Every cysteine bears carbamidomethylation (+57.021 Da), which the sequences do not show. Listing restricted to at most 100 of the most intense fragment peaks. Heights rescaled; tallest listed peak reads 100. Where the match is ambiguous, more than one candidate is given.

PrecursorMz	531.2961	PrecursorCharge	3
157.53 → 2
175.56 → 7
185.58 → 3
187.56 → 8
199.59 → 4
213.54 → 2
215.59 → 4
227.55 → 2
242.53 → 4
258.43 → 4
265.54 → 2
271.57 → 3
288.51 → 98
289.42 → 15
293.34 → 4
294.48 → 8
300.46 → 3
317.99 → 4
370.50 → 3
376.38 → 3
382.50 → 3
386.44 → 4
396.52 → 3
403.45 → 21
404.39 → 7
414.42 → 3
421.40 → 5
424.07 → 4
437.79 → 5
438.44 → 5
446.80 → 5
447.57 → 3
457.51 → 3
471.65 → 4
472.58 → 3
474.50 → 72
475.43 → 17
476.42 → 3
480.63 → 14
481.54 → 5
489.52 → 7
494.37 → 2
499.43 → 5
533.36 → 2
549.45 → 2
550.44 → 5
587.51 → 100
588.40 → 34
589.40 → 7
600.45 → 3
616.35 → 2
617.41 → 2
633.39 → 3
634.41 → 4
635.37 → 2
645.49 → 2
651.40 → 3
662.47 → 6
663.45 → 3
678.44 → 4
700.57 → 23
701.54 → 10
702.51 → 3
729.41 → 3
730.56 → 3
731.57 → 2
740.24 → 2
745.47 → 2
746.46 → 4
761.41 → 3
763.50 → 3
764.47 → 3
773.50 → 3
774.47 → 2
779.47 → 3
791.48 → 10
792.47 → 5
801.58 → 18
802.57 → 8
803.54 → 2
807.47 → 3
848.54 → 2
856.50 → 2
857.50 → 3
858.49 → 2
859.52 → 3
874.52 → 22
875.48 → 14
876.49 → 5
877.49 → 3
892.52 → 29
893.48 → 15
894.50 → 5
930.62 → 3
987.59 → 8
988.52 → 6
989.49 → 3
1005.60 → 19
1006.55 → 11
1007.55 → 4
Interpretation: LKQEYETLLADIR
Confidence: 0.99
Mods: none
Molecular formula: C71H118N18O23
Bond coverage: 9 of 12
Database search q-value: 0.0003
Measured neutral mass: 1590.866 Da
Peak identities: 288.51 [y2] | 294.48 [y5²⁺] | 370.50 [b3] | 403.45 [y3] | 404.39 [y3 isotope] | 474.50 [y4] | 475.43 [y4 isotope] | 499.43 [b4] | 587.51 [y5] | 588.40 [y5 isotope] | 662.47 [b5] | 663.45 [b5 isotope] | 700.57 [y6] | 701.54 [y6 isotope] | 791.48 [b6] | 792.47 [b6 isotope] | 801.58 [y7] | 802.57 [y7 isotope] | 874.52 [b7-H2O] | 875.48 [b7-H2O isotope] | 892.52 [b7] | 893.48 [b7 isotope] | 930.62 [y8] | 987.59 [b8-H2O] | 988.52 [b8-H2O isotope] | 1005.60 [b8] | 1006.55 [b8 isotope]

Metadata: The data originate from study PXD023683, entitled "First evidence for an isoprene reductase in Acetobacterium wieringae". Sample details: organism: enrichment culture (Acetobacterium wieringae and Comamonas sp.); material: cells; medium: H2/bicarbonate minimal medium; treatment: isoprene; time: 10 days. Protease: trypsin. MS instrument: Orbitrap Fusion Lumos | fragmentation: HCD. Fragment masses are of low resolution, good to about 0.5 m/z.